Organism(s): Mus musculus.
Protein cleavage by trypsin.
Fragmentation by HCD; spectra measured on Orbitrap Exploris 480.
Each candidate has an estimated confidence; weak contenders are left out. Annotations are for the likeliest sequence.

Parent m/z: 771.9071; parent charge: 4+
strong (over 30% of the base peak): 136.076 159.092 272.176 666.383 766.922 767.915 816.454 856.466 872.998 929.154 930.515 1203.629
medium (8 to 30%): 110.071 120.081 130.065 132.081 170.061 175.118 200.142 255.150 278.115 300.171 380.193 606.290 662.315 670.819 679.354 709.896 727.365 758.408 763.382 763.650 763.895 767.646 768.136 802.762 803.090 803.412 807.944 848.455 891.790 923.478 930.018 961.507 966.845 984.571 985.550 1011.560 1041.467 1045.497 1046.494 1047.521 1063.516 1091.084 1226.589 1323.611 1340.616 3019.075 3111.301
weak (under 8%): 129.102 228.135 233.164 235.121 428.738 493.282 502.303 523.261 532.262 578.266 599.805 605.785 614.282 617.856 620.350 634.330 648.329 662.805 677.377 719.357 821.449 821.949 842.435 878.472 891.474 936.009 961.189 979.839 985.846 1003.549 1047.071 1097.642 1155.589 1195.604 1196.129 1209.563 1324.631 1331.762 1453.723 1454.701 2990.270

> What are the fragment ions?
H immonium: 110.071
Y immonium: 136.076
W immonium: 159.092
y1: 175.118
internal NL-28: 200.142
internal NL: 228.135
internal HP: 235.121
a2: 272.176
internal YN: 278.115
b2: 300.171
internal LEH: 380.193
y7(2+): 428.738
y4: 502.303
b9-18(2+): 523.261
b9(2+): 532.262
y10(2+): 617.856
y16(3+): 620.350
b11-17(2+): 662.315
y11(2+): 666.383
b11(2+): 670.819
b5: 679.354
y12(2+): 709.896
b12(2+): 727.365
b6-18: 758.408
y13(2+): 766.922
precursor-17(4+): 767.646
y21(3+): 802.762
y21(3+) isotope: 803.090
y14-17(2+): 807.944
y14(2+): 816.454
y22(3+): 848.455
y7: 856.466
y15(2+): 872.998
y23(3+): 891.474
y24(3+): 929.154
y16(2+): 930.018
y25(3+): 966.845
y8: 984.571
y17(2+): 1011.560
b9-18: 1045.497
y18(2+): 1047.071
b9: 1063.516
y9: 1097.642
y21(2+): 1203.629
b10: 1226.589
b11-17: 1323.611
y11: 1331.762
b11: 1340.616
b12: 1453.723

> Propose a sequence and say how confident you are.
WILEHPESAYNLVNSPHLKPAWVLDR [secure, 99%]

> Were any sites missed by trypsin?
There are none.

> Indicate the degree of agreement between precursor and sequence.
Using the theoretical m/z of 771.9068, one obtains an error of +0.4 ppm.

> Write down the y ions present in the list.
y1, y4, y7, y8, y9, y10, y11, y12, y13, y14, y15, y16, y17, y18, y21, y22, y23, y24 and y25.